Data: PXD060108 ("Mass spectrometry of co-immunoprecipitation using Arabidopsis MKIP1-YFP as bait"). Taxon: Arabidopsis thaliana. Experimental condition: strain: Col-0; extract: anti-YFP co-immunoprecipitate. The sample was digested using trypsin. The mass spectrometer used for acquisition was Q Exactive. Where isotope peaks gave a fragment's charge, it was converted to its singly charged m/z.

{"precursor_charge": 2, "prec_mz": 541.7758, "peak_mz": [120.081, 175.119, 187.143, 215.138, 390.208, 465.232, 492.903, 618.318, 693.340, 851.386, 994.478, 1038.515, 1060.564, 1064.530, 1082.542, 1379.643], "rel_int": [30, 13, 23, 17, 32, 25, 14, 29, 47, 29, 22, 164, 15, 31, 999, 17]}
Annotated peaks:
m/z 175.119: y1 +R
m/z 390.208: b3 +FKN
m/z 693.340: b6 +MAT
m/z 1082.542: precursor
m/z 120.081: imm(F)
ID: FKNMATTNR [90%]
Modified residues: none; Elemental formula: C45H75N15O14S; Mass error: +2.9 ppm; Matched intensity: 74%; Cleavages seen: 3 of 8; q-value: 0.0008; Measured neutral mass: 1081.537 Da